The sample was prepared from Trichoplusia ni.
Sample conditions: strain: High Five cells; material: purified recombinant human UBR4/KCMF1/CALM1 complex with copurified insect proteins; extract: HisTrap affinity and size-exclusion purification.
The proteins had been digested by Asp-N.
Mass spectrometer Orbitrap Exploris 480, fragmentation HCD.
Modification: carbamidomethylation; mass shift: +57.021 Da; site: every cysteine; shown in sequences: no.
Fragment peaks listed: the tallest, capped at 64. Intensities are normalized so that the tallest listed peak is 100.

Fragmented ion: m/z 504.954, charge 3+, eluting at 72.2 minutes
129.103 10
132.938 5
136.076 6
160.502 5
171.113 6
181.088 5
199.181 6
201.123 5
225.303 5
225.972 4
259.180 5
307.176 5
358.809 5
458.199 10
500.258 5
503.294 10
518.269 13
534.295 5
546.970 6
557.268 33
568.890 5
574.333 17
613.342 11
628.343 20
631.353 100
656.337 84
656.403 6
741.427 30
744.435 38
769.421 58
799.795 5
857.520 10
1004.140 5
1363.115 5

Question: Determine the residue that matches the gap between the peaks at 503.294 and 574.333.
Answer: The residue mass of alanine (A) is 71.037, which matches the gap of 71.039.

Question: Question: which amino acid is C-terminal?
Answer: Leucine or isoleucine, L/I.

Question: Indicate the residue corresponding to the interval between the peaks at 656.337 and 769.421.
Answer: The match is leucine or isoleucine (L/I): gap 113.084, residue mass 113.084.

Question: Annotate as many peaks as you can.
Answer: y4 = 503.294 | y5 = 574.333 | y6 = 631.353 | y7 = 744.435 | y8 = 857.520 | b4 = 458.199 | b5 = 557.268 | b6 = 656.337 | b7 = 769.421 | y6-H2O++ = 307.176 | a6 = 628.343 | a7 = 741.427 | internal IG = 171.113

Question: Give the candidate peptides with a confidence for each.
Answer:
  DRGEVVIIGATNRL (high)